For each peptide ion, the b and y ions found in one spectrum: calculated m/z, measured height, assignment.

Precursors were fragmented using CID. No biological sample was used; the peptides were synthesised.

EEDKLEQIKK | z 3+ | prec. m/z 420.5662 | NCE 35
259.092	50	b2
379.742	50	y6++
388.292	50	y3
443.790	50	y7++
493.245	50	b8++
501.303	100	y8++
516.350	50	y4
557.293	50	b9++

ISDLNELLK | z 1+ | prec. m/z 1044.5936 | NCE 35
316.150	3	b3
373.281	15	y3
429.234	6	b4
502.324	14	y4
543.277	6	b5
616.366	13	y5
672.320	43	b6
729.451	100	y6
785.404	57	b7
844.477	27	y7
898.488	38	b8
931.509	9	y8

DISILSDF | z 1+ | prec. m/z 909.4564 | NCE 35
281.113	2	y2
316.150	4	b3
368.145	2	y3
429.234	24	b4
481.229	23	y4
542.318	26	b5
594.313	11	y5
629.350	21	b6
681.345	23	y6
744.377	100	b7
794.429	36	y7